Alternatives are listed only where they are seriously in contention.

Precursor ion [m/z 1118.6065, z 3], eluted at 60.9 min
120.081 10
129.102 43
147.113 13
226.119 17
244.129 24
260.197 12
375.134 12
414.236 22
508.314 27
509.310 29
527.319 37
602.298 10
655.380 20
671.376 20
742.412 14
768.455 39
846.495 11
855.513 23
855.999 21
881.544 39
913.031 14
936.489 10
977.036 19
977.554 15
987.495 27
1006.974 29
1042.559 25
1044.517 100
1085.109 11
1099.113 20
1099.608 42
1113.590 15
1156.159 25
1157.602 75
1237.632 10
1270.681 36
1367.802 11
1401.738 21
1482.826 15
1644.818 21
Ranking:
1. VADKIQLIKNMLDKVNEMIIGGGMAYTFLK - 0.99
Molecular formula: C151H253N37O42S3
Theoretical neutral mass: 3352.7961 Da
Precursor mass error: +0.5 ppm
Protein match: Phosphoglycerate kinase 2 (PGK2, P07205)
Organism: Homo sapiens
Precursor neutral mass: 3352.798 Da
Fragment matches:
  120.081 immonium F
  129.102 y1-H2O+
  147.113 y1+
  244.129 int. DK
  260.197 y2+
  375.134 int. NEM
  414.236 b4+
  508.314 y4+
  509.310 b5-H2O+
  527.319 b5+
  655.380 b6+
  671.376 y5+
  742.412 y6+
  768.455 b7+
  846.495 b15-H2O++
  855.513 b15++
  881.544 b8+
  936.489 y17++
  977.036 b17++
  987.495 y9+
  1042.559 b18++
  1044.517 y10+
  1099.113 b19++
  1099.608 b19++ 13C
  1157.602 y11+
  1270.681 y12+
  1367.802 b12+
  1401.738 y13+
  1482.826 b13+
  1644.818 y15+

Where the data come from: Sample from Homo sapiens. Digest: trypsin. Note that fragmentation was by HCD.